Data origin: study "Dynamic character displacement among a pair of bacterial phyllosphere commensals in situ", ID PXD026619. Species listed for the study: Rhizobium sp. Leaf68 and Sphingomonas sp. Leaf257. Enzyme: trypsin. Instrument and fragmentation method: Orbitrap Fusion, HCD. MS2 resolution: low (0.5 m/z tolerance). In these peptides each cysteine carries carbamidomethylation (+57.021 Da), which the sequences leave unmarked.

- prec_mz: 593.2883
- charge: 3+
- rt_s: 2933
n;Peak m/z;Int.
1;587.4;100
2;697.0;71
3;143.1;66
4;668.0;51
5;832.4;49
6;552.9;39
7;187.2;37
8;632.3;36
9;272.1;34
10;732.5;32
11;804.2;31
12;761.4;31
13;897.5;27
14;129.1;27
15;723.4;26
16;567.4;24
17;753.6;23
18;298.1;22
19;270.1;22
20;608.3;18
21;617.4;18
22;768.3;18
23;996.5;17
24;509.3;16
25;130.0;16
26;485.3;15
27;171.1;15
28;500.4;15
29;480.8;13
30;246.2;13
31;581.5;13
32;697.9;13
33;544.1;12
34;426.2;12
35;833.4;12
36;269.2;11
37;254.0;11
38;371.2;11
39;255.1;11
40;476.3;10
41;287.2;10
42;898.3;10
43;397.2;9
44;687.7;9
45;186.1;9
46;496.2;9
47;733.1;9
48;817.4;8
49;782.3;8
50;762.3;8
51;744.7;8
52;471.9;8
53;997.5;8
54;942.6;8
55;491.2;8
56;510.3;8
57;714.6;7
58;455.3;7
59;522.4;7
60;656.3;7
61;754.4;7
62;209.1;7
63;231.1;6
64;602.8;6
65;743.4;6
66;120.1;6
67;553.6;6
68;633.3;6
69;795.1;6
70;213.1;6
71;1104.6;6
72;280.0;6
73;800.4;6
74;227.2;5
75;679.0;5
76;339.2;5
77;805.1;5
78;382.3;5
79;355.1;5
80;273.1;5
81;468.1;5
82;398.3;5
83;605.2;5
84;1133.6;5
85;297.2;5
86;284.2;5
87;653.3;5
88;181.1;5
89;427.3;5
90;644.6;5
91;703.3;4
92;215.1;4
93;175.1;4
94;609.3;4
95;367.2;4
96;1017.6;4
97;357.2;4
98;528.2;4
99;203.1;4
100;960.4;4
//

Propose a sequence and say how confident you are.
QWETESGKAEFNVPR, probability 0.99

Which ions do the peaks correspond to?
imm. F = 120.1 | y1 = 175.1 | y3++ = 186.1 | y2-H2O = 254.0 | y2 = 272.1 | a2 = 287.2 | b2-H2O = 297.2 | b2-NH3 = 298.1 | y3 = 371.2 | b3-H2O = 426.2 | b3-H2O iso1 = 427.3 | y8++ = 480.8 | y4 = 485.3 | b9-H2O++ or y9-H2O++ = 500.4 | b9++ or y9++ = 509.3 | b4-NH3 = 528.2 | y10++ = 552.9 | p-H2O+++ = 587.4 | y11-H2O++ = 608.3 | y11++ = 617.4 | y5 = 632.3 | y5 iso1 = 633.3 | b5-H2O = 656.3 | y12++ = 668.0 | y13-H2O++ = 723.4 | y13++ = 732.5 | y6 = 761.4 | y6 iso1 = 762.3 | y7 = 832.4 | y7 iso1 = 833.4 | y10 = 1104.6

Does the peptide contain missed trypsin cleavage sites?
Yes; the enzyme missed 1, after K8.

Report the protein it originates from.
Formate dehydrogenase (NS319_02795, A0A147I5G5, Sphingomonas sanguinis), residues 619 to 633; the same sequence is also encoded elsewhere (other genes: 2).

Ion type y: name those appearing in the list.
y1, y2, y3, y4, y5, y6, y7, y8, y10, y11, y12 and y13.